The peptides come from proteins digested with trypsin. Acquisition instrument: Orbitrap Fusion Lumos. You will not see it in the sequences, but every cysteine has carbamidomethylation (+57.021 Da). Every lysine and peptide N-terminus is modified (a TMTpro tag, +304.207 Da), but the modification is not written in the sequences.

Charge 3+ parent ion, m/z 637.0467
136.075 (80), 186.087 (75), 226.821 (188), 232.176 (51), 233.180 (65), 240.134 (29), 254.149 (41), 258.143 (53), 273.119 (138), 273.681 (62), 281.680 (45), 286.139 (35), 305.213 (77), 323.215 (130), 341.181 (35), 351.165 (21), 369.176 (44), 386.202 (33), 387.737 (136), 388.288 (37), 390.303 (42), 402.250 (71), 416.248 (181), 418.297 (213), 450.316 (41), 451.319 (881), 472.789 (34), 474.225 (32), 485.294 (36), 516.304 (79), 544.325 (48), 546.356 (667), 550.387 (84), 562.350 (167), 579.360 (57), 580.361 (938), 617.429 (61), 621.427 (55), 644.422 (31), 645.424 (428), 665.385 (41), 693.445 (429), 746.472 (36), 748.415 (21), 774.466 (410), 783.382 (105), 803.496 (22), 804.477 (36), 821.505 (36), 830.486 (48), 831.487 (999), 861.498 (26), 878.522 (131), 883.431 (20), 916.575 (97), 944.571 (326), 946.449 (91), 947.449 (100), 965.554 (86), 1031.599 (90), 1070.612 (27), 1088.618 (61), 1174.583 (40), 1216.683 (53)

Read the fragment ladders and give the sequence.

Precursor neutral mass is 1908.118 Da (m/z 637.0467, charge state 3+).

With water plus a proton (19.018) as the starting point, the y ladder from the C-terminus reads:
y1 451.319: +432.301 = K(+304.21)
y2 580.361: +129.042 = E
y3 693.445: +113.084 = L/I
y4 821.505: +128.060 = Q
y5 878.522: +57.017 = G
y6 965.554: +87.032 = S
From the end of the y ladder to the whole peptide (MH+): 943.57 = a gap, left open

b fragments, read from the N-terminus, starting with one proton (1.007):
b1 418.297: +417.290 = L/I with the terminal +304.21
b2 546.356: +128.059 = Q
b3 645.424: +99.068 = V
b4 774.466: +129.042 = E
b5 831.487: +57.021 = G
b6 944.571: +113.084 = L/I
b7 1031.599: +87.028 = S
b8 1088.618: +57.019 = G
b9 1216.683: +128.065 = Q
Going from the last b ion to the whole peptide (MH+ minus water): 674.43 = a gap, left open

Answer: the peptide is LQVEGLSGQLEK, with calculated mass 1908.118 Da. These steps cannot tell L from I.

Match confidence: firm
Matched peaks: 831.487 is b5; 580.361 is y2; 451.319 is y1; 546.356 is b2; 693.445 is y3; 645.424 is b3; 774.466 is b4; 944.571 is b6; 418.297 is b1; 562.350 is y2-H2O; 273.119 is int. SGQ; 878.522 is y5; 916.575 is a6; 1031.599 is b7; 965.554 is y6; 305.213 is intact tag; 186.087 is int. GQ; 402.250 is y4-H2O++; 1088.618 is b8; 617.429 is a3; 1216.683 is b9; 258.143 is int. GLS; 281.680 is y2-H2O++; 390.303 is a1; 746.472 is a4; 821.505 is y4; 804.477 is y4-NH3; 286.139 is int. VEG; 386.202 is int. LSGQ; 240.134 is int. GLS-H2O; 1070.612 is b8-H2O; 861.498 is y5-NH3; 803.496 is y4-H2O